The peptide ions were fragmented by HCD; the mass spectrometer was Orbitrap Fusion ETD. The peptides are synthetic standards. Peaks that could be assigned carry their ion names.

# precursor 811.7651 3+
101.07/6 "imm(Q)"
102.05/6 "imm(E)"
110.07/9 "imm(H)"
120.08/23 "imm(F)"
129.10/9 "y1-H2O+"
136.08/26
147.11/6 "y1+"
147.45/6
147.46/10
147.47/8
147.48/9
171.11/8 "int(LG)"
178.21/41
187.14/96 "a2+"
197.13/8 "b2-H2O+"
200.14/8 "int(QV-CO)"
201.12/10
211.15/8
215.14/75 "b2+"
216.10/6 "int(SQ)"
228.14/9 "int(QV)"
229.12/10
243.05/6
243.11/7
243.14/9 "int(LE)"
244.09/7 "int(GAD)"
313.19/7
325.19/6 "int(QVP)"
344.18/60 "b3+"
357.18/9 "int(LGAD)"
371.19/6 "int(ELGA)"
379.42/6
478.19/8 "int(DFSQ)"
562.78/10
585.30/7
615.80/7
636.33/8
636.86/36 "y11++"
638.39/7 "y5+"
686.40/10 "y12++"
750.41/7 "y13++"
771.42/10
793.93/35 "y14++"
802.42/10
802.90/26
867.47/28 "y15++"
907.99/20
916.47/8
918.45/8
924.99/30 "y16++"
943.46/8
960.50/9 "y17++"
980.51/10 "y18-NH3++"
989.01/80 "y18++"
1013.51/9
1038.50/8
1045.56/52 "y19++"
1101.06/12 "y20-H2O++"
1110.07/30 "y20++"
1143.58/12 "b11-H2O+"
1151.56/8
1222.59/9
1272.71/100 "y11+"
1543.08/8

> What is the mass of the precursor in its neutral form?
Evaluating 3 × (m/z − 1.00728) gives 2432.273 Da.

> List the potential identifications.
TLELGADFSQVPSVDHVLHQLK
Probability: 0.99